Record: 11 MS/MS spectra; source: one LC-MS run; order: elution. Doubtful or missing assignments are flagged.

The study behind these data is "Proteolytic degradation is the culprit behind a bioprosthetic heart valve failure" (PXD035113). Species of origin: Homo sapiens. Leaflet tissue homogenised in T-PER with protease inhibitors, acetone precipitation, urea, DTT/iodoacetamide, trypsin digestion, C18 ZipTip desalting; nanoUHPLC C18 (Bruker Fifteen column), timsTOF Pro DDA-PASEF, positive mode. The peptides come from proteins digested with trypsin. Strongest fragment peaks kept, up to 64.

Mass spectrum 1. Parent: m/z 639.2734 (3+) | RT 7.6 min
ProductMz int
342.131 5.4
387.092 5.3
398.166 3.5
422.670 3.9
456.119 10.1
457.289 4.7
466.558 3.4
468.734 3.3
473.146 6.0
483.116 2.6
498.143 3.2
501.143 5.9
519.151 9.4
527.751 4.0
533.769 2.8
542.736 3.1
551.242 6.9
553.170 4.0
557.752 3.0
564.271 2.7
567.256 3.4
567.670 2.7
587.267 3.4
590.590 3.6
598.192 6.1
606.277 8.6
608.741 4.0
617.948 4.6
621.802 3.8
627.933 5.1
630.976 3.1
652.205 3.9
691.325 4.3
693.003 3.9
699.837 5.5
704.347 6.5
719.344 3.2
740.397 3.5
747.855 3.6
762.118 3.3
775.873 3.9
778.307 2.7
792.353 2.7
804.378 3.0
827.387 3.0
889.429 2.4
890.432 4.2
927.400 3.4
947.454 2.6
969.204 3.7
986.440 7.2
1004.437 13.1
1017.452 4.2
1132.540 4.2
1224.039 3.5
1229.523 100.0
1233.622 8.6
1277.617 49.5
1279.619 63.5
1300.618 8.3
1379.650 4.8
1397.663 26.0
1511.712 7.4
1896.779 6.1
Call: EC[+57.0215]DNPAPQN[+0.9840]GGASC[+57.0215]PGRK
Estimated confidence: medium, 80%
Competing matches: EC[+57.0215]DNPAPQ[+0.9840]NGGASC[+57.0215]PGRK, very low, 10%
The fragments leave the site open.
Organism: Homo sapiens | Measured neutral mass: 1914.798 Da
Marked peaks, taking the likeliest candidate: 1397.663 y14, 519.151 b4, 606.277 y12-H2O++, 1300.618 y13, 1511.712 y15, 986.440 y10-H2O, 704.347 y6, 598.192 b5-H2O, 501.143 b4-H2O, 387.092 b3-H2O, 1379.650 y14-H2O, 457.289 y4, 747.855 y15-NH3++, 398.166 int DNPA, 557.752 y11-H2O++, 889.429 y9

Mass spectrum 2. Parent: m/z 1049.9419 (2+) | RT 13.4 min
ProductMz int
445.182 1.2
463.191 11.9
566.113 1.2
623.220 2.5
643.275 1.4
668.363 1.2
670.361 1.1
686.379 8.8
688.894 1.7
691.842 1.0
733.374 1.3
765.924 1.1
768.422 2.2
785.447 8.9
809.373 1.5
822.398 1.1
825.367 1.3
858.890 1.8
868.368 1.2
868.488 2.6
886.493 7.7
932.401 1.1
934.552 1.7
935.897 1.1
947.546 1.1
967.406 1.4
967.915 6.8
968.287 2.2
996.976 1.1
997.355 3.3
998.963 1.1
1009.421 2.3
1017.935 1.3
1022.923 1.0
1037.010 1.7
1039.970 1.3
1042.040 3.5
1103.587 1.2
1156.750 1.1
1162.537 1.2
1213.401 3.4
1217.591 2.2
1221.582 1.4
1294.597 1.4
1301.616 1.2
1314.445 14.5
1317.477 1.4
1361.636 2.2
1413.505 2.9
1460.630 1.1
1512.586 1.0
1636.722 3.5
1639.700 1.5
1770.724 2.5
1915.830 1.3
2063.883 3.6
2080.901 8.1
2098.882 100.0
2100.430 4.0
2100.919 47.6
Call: EVTKEVVTSEDGSDC[+57.0215]PEAM[+15.9949]
Estimated confidence: fairly high, 90%
Competing matches: EVTKEVVTSEDGSDC[+57.0215]P[+15.9949]EAM, very low, 5%
The fragments leave the site open.
Error: -1.2 ppm | Share of listed intensity explained: 60% | Organism: Homo sapiens | Measured neutral mass: 2097.869 Da
Marked peaks, taking the likeliest candidate: 2098.882 prec, 1314.445 y12, 463.191 y4, 785.447 b7, 686.379 b6, 886.493 b8, 1636.722 b15, 1213.401 y11, 1413.505 y13, 868.488 b8-H2O, 623.220 y5, 768.422 b7-NH3, 1361.636 b13, 1217.591 b11, 967.406 b18++, 1915.830 b18-H2O, 445.182 y4-H2O, 668.363 b6-H2O, 935.897 y17++, 1512.586 y14

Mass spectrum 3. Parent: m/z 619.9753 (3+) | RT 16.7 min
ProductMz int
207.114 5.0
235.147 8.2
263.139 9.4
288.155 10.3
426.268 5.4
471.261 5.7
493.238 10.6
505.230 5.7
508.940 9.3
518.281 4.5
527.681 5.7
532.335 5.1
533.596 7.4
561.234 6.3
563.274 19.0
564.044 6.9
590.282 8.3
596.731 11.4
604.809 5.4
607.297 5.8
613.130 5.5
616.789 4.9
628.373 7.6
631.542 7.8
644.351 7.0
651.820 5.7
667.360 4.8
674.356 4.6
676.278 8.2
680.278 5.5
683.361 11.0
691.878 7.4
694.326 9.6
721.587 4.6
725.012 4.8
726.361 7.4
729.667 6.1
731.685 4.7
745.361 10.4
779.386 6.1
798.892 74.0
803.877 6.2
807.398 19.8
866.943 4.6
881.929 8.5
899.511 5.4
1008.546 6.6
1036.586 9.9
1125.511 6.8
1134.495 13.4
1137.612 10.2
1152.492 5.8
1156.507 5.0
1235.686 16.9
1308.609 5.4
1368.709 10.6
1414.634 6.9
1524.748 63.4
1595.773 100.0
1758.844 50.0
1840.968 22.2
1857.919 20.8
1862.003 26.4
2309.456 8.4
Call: unknown
Measured neutral mass: 1856.904 Da

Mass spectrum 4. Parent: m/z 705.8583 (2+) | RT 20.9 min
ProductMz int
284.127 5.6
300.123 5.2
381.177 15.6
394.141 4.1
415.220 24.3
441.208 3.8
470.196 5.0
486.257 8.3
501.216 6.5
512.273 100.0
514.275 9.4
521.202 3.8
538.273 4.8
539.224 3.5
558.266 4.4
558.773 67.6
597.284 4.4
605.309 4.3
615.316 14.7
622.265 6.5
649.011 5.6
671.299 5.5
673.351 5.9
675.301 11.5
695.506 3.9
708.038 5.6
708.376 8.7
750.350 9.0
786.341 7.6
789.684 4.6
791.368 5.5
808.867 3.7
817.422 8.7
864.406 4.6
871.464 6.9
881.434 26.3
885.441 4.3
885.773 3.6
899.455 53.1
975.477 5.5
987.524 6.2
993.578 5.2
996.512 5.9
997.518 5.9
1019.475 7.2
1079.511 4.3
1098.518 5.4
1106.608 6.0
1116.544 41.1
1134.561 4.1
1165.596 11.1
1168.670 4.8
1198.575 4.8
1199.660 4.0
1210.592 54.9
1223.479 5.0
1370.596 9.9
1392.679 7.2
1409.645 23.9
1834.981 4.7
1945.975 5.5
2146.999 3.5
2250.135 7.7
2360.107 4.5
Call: EGVQKEDIPPADL
Estimated confidence: low, 50%
Measured neutral mass: 1409.702 Da
Marked peaks: 512.273 y5, 899.455 b8, 881.434 b8-H2O, 415.220 y4, 381.177 int PPAD, 486.257 int KEDI, 997.518 y9, 996.512 b9, 284.127 int PAD, 538.273 b10-H2O++

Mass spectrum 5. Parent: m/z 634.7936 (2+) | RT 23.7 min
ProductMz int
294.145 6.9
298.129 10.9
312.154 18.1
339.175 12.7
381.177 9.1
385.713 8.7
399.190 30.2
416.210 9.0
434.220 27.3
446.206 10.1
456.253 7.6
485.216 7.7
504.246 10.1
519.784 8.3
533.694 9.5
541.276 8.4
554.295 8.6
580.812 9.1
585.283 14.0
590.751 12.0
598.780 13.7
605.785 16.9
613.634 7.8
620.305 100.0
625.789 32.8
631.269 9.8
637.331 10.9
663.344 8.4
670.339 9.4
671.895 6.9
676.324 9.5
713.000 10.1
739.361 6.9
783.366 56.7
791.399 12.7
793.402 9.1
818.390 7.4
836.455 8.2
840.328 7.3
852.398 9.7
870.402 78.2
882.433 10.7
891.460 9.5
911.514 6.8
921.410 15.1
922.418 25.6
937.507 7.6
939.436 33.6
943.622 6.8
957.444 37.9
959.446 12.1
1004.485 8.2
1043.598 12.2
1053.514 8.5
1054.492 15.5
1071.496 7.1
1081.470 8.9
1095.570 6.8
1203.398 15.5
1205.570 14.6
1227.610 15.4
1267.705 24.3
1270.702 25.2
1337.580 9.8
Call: DVPSSNIGHVED
Estimated confidence: low, 55%
Measured neutral mass: 1267.573 Da
Marked peaks: 870.402 y8, 783.366 y7, 957.444 y9, 939.436 y9-H2O, 625.789 prec-H2O++, 399.190 b4, 312.154 b3, 1054.492 y10, 852.398 y8-H2O, 381.177 b4-H2O, 294.145 b3-H2O

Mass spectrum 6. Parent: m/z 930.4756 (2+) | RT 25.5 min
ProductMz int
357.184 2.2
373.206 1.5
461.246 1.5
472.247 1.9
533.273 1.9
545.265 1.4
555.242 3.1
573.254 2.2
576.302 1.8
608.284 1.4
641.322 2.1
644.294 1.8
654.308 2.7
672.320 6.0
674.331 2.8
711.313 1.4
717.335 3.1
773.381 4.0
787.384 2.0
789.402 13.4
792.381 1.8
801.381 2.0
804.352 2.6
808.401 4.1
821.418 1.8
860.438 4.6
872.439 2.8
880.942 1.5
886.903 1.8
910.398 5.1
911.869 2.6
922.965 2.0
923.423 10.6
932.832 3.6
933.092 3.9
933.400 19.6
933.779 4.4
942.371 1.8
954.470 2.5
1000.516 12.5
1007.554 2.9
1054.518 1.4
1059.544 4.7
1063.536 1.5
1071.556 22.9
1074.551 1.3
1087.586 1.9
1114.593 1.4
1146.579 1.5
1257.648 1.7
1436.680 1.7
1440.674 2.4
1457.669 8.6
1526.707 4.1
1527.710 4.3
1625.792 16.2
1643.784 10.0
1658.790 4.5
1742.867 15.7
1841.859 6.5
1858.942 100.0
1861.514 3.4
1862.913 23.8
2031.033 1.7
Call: TGPM[+15.9949]KEINLAPDSSSVVV
Estimated confidence: medium, 70%
Competing matches: TGP[+15.9949]MKEINLAPDSSSVVV, very low, 20%
The fragments leave the site open.
Organism: Homo sapiens | Measured neutral mass: 1858.937 Da
Marked peaks, taking the likeliest candidate: 1071.556 b10, 1625.792 b16-H2O, 1742.867 b17, 789.402 y8, 1000.516 b9, 1643.784 b16, 860.438 y9, 1527.710 b15-NH3, 1526.707 b15-H2O, 773.381 b7, 1007.554 b10-CH4SO, 674.331 y7-H2O, 1440.674 b14-NH3, 573.254 int PDSSSV, 576.302 b11-NH3++, 373.206 int SSVV, 1054.518 b10-NH3

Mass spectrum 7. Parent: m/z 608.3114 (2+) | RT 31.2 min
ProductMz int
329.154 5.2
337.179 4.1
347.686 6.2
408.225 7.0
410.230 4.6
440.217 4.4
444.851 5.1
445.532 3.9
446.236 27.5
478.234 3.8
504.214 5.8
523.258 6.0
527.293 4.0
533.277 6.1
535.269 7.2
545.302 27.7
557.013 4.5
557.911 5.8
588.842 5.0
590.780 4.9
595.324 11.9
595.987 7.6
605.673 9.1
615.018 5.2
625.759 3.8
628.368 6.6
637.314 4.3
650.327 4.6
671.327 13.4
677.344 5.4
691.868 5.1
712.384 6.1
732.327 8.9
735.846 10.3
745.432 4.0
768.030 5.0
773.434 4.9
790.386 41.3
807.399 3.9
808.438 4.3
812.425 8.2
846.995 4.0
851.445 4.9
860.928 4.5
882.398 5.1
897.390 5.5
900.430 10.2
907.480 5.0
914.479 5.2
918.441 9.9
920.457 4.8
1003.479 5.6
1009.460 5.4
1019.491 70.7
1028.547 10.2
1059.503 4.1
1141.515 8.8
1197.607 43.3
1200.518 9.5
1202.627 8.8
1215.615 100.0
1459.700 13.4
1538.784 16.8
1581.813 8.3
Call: PVTQNMVPSSR
Estimated confidence: high, 99%
Error: +0.4 ppm | Share of listed intensity explained: 46% | Organism: Homo sapiens | Measured neutral mass: 1214.608 Da
Marked peaks: 1215.615 prec, 1019.491 y9, 790.386 y7, 545.302 y5, 446.236 y4, 671.327 b6, 900.430 y8-H2O, 918.441 y8, 408.225 b4-H2O, 523.258 b5-NH3, 527.293 y5-H2O

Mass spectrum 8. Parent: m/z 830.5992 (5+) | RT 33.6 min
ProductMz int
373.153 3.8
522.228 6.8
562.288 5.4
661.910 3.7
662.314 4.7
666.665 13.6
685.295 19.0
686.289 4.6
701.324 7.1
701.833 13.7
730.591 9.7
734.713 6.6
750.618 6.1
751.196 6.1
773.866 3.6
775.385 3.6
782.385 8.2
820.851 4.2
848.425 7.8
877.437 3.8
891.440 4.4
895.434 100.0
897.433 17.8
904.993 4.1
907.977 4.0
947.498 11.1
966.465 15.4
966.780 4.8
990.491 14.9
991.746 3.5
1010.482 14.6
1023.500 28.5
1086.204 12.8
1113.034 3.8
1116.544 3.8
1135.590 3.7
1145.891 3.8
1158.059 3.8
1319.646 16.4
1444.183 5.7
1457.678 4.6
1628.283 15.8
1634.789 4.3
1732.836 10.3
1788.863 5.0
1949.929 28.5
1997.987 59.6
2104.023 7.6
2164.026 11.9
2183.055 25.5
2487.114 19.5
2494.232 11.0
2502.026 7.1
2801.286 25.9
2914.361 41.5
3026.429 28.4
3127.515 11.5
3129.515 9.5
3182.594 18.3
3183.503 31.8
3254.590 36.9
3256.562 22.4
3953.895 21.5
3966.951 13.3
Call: LRGEQMASYFGHSVAVTDVN[+0.9840]GDGRHDLLVGAPLYMESR
Estimated confidence: medium, 65%
Measured neutral mass: 4147.960 Da
Marked peaks: 895.434 y7, 2914.361 b27, 3254.590 b31, 3183.503 b30, 1949.929 b18, 1023.500 y9, 2801.286 b26, 2183.055 y20-NH3, 685.295 y5, 966.465 y8, 2164.026 b20, 1732.836 b33++, 782.385 b14++, 522.228 y4, 1457.678 b27++, 1634.789 b15, 877.437 y7-H2O, 1158.059 y21++, 773.866 b14-NH3++

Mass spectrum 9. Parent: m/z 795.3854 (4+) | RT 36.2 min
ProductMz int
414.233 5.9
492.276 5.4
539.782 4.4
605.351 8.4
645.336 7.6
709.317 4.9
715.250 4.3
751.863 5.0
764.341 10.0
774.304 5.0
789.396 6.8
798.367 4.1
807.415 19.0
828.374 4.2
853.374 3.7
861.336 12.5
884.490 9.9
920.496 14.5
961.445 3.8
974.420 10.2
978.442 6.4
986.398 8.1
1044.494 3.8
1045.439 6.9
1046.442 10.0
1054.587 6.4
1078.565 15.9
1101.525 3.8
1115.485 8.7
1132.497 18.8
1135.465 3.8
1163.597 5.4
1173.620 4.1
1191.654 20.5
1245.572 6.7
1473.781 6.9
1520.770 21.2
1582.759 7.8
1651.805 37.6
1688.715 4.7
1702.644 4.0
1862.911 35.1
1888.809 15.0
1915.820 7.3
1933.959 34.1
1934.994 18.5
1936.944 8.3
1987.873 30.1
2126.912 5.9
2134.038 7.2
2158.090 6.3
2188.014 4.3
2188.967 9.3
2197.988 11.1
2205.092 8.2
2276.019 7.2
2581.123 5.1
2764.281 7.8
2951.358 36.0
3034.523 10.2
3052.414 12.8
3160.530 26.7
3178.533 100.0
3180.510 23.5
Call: KVADALTNAVAHVDDM[+15.9949]PNALSALSDLHAHK and a calcium ion in place of two protons (+37.947 Da), position not fixed by the fragments
Estimated confidence: low, 40%
Measured neutral mass: 3177.512 Da
Marked peaks: 3178.533 prec, 2951.358 y28, 1987.873 b19, 1191.654 b12, 807.415 y7, 1078.565 y10, 1888.809 y17, 920.496 y8, 884.490 b9, 605.351 y5, 1473.781 y14, 789.396 y7-H2O, 1054.587 b11, 414.233 b4, 492.276 y4, 1688.715 b16-NH3, 539.782 y10++, 2188.014 b21, 1173.620 b12-H2O, 853.374 b16++

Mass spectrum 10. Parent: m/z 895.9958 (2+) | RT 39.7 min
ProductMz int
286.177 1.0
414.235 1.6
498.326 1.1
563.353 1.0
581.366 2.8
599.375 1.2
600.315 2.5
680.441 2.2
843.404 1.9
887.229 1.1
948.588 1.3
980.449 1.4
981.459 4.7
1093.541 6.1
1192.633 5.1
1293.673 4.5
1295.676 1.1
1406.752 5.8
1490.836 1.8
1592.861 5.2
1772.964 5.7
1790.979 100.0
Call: VVSVLTVLHQDWLN[-17.0265]GK
Estimated confidence: medium, 75%
Measured neutral mass: 1789.977 Da
Marked peaks: 1790.979 prec, 1093.541 y9, 1406.752 y12, 1592.861 y14, 1192.633 y10, 1293.673 y11, 581.366 b6-H2O, 600.315 y5, 680.441 b7-H2O, 843.404 y7, 1490.836 b13, 414.235 y4, 980.449 y8, 948.588 b9, 599.375 b6, 498.326 b5, 286.177 b3

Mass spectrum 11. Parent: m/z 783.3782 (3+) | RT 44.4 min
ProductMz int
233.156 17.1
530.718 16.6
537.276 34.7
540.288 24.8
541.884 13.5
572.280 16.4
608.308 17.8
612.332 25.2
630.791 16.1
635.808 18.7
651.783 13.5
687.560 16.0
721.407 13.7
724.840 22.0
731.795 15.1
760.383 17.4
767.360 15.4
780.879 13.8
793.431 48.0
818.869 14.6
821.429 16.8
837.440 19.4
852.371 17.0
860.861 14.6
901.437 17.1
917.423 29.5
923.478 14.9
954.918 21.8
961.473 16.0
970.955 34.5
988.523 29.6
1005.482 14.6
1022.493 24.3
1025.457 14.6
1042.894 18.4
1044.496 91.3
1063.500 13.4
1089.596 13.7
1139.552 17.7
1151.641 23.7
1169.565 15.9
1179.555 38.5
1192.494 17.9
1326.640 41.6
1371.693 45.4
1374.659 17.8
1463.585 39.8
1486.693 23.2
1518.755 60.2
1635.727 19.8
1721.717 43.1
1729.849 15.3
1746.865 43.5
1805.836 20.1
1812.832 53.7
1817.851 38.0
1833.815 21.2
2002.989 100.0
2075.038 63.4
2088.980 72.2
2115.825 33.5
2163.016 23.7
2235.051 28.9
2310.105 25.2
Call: LFFQGDREWFWDLATGTMK
Estimated confidence: fairly high, 90%
Error: +1.4 ppm | Share of listed intensity explained: 23% | Organism: Homo sapiens | Measured neutral mass: 2347.113 Da
Marked peaks: 1044.496 y17++, 1812.832 y15, 1326.640 b10, 1179.555 b9, 537.276 y5, 970.955 y16++, 2235.051 y18, 1022.493 y9, 608.308 y6, 1169.565 y10, 1005.482 y9-NH3